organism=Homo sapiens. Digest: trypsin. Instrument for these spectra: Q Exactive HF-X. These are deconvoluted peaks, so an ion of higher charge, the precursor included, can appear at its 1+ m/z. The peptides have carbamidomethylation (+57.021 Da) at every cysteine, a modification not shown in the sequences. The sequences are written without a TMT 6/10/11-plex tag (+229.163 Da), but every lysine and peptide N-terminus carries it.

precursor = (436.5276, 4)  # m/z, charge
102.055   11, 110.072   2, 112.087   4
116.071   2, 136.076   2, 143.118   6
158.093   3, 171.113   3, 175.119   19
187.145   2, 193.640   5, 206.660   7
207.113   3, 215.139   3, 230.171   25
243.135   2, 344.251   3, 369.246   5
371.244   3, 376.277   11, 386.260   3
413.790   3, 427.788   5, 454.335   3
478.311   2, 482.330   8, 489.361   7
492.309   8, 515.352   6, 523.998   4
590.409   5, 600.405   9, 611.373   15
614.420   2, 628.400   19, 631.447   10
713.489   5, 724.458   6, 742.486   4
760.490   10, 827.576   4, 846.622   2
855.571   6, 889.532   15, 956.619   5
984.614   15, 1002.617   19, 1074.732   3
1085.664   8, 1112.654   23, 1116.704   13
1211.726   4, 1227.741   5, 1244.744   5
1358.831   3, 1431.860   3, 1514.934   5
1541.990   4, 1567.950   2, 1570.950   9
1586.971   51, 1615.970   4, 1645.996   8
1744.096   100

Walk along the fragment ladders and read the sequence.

The 4+ precursor ion, m/z 436.5276, has neutral mass 1742.081 Da.

y ladder from the C-terminus, baseline water + proton = 19.018:
y1 175.119: +156.101 = R
y3 631.447: +456.328 = possibly K(+229.16) + V
y4 760.490: +129.043 = E
y5 889.532: +129.042 = E
y6 1002.617: +113.085 = L/I
y8 1244.744: +242.127 = possibly E + L/I
From the end of the y ladder to the whole peptide (MH+): 498.34 = possibly L/I + R, after taking off the terminal +229.16

Starting from a proton (1.007), the b series reads from the N-terminus:
b ion 628.400: +627.393 = residues not identified by this step
b ion 1112.654: +484.254 = residues not identified by this step
b ion 1211.726: +99.072 = V
Step from the last b ion to MH+ less water: 513.35 = possibly K(+229.16) + R

Between the cleavages of b 628.400 and y 1244.744, by the precursor mass: 129.05 = E
Between the cleavages of b 628.400 and y 1002.617, by the precursor mass: 113.08 = L/I
Between the cleavages of b 1211.726 and y 175.119, by the precursor mass: 357.25 = K(+229.16)

Putting the steps together: <498.34>ELLEEVKR. This is not a full sequence. Leu and Ile weigh the same, so both are written L.

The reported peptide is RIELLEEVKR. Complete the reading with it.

498.34 Da is [TMT6plex]-RI, whose residues add up to 498.348.
The peptide's calculated mass is 1742.082 Da.

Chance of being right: 0.99
Peak assignments:
* 102.055 = immonium E
* 112.087 = immonium R-NH3
* 158.093 = y1-NH3
* 175.119 = y1
* 193.640 = b1 2+
* 230.171 = intact tag
* 371.244 = b4 2+
* 427.788 = b5 2+
* 482.330 = b2-NH3
* 492.309 = b6 2+
* 515.352 = y2-NH3
* 600.405 = a3
* 611.373 = b3-NH3
* 614.420 = y3-NH3
* 628.400 = b3
* 631.447 = y3
* 724.458 = b4-NH3
* 742.486 = y4-H2O
* 760.490 = y4
* 889.532 = y5
* 984.614 = y6-H2O
* 1002.617 = y6
* 1112.654 = b7
* 1211.726 = b8
* 1244.744 = y8